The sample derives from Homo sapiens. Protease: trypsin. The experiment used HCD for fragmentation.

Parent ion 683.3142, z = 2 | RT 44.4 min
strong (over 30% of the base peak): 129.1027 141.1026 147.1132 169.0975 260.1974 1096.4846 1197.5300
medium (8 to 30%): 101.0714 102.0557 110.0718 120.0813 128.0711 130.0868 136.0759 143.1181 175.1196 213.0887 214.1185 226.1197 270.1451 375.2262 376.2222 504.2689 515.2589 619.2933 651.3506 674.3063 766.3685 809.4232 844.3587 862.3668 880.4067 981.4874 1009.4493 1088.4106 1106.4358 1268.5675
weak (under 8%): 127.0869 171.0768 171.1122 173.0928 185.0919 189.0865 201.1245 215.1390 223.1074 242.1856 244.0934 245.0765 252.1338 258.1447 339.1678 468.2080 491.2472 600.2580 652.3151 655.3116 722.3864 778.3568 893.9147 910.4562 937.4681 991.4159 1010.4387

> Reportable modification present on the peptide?
None.

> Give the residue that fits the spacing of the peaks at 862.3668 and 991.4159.
The step is 129.0491; glutamate (E) has residue mass 129.0426 and matches it.

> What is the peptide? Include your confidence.
PATSENFDEDLK
ID confidence: 99%

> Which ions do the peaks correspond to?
{"102.0557": "E immonium", "120.0813": "F immonium", "129.1027": "y1-H2O+", "130.0868": "y1-NH3+", "141.1026": "a2+", "147.1132": "y1+", "169.0975": "b2+", "171.0768": "int. TS-H2O", "173.0928": "int. AT", "189.0865": "int. TS", "242.1856": "y2-H2O+", "244.0934": "int. EN", "245.0765": "int. DE", "252.1338": "b3-H2O+", "260.1974": "y2+", "270.1451": "b3+", "339.1678": "b4-H2O+", "375.2262": "y3+", "468.2080": "b5-H2O+", "504.2689": "y4+", "600.2580": "b6+", "619.2933": "y5+", "674.3063": "p-H2O++", "766.3685": "y6+", "844.3587": "b8-H2O+", "862.3668": "b8+", "880.4067": "y7+", "991.4159": "b9+", "1009.4493": "y8+", "1088.4106": "b10-H2O+", "1096.4846": "y9+", "1106.4358": "b10+", "1197.5300": "y10+", "1268.5675": "y11+"}

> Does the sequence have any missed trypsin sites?
No missed sites.

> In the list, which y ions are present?
y1, y2, y3, y4, y5, y6, y7, y8, y9, y10 and y11.

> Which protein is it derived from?
Transmembrane protein 87B (TMEM87B, Q96K49), residues 502 to 513.